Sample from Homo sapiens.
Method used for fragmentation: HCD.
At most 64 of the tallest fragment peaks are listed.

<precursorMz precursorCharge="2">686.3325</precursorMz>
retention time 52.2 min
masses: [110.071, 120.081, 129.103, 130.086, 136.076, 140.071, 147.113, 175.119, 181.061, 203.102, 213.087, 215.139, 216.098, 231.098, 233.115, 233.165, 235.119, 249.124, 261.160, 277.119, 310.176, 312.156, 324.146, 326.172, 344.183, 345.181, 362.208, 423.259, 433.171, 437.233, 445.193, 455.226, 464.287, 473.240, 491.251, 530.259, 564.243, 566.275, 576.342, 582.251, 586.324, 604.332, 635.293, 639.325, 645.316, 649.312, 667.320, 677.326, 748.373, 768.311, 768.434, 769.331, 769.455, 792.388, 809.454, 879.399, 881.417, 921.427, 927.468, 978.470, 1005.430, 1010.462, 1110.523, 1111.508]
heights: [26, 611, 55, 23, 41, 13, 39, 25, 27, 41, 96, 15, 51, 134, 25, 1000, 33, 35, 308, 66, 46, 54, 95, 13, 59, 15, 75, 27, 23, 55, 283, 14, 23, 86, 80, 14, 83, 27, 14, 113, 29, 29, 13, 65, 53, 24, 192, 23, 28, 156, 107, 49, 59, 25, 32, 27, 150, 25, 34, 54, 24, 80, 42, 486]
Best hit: FITEIWHPN(+0.98)VD 0.99
PTMs: deamidation on N9
Formula: C65H90N14O19
Monoisotopic mass: 1370.6507 Da
Explained intensity: 73%
Backbone bonds with an ion: 7 of 10
Protein: Ubiquitin-conjugating enzyme E2 G1 (UBE2G1, P62253)
Taxon: Homo sapiens
Residues whose order the peaks leave open: F1-I2, P8-N9, V10-D11
Marked peaks:
mz,ion
233.115,y2
445.193,y4
582.251,y5
881.417,y7
1010.462,y8
1111.508,y9
261.160,b2
362.208,b3
491.251,b4
604.332,b5
927.468,b7
564.243,y5-18
473.240,b4-18
586.324,b5-18
233.165,a2
576.342,a5
677.326,parent-18^2+
203.102,internal-TE-28
213.087,internal-PN(+0.98)
215.139,internal-IT
231.098,internal-TE
235.119,internal-HP
312.156,internal-PN(+0.98)V
324.146,internal-WH
326.172,internal-ITE-18
344.183,internal-ITE
530.259,internal-TEIW
566.275,internal-EIWH
110.071,immonium H
120.081,immonium F